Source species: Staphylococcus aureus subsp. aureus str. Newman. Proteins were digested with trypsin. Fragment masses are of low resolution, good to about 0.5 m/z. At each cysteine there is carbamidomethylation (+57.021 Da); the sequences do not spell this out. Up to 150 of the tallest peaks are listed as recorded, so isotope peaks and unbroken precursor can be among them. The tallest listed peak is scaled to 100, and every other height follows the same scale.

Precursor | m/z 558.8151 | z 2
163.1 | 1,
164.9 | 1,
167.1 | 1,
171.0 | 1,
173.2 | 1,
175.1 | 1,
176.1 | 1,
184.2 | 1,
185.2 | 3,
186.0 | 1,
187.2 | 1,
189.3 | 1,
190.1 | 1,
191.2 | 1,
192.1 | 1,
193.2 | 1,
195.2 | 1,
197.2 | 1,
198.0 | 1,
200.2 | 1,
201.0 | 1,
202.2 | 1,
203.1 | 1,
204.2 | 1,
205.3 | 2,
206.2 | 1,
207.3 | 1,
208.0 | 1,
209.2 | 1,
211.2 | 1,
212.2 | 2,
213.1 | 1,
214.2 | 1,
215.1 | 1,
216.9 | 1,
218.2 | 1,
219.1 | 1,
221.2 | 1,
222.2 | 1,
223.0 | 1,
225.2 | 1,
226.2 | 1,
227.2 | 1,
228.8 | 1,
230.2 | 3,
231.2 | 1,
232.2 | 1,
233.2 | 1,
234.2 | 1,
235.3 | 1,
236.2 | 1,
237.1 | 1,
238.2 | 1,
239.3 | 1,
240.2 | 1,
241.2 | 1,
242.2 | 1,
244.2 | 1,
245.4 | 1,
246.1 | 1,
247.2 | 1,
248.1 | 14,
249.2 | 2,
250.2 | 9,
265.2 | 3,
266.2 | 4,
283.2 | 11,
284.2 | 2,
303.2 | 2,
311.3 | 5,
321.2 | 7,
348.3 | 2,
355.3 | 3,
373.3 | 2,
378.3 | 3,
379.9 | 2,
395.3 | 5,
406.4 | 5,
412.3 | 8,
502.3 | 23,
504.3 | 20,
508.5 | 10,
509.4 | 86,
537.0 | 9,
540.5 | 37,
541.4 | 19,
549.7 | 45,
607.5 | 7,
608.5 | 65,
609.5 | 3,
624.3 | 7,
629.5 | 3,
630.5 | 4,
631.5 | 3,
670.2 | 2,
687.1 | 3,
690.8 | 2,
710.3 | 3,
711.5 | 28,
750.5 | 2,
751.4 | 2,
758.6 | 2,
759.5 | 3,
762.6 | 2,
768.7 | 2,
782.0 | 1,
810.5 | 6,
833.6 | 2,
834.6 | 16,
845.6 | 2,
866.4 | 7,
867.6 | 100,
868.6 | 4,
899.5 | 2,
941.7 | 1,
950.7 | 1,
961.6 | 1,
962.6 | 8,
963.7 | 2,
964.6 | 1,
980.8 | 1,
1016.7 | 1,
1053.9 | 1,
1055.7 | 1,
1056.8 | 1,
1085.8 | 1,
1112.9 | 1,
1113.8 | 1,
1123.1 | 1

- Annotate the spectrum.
  283.2 [y2 +QK[Label:13C(6)15N(2)]] | 412.3 [y3 +E] | 509.4 [y4 +P] | 624.3 [y5 +D] | 711.5 [y6 +S] | 810.5 [y7 +V] | 867.6 [y8 +G] | 502.3 [y9^2 +K[Label:13C(6)15N(2)]] | 250.2 [b2 +LK[Label:13C(6)15N(2)]] | 406.4 [b4 +GV] | 608.5 [b6 +SD] | 834.6 [b8 +PE] | 962.6 [b9 +Q] | 265.2 [y2-18] | 266.2 [y2-17] | 395.3 [y3-17] | 378.3 [a4] | 549.7 [precursor-18^2] | 609.5 [b6 13C] | 868.6 [y8 13C] | 963.7 [b9 13C]

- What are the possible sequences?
  LK[Label:13C(6)15N(2)]GVSDPEQK[Label:13C(6)15N(2)]
Certainty: firm
Lower-ranked matches: none

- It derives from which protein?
  GMP synthase [glutamine-hydrolyzing] (guaA, A6QE71), residues 289 to 298.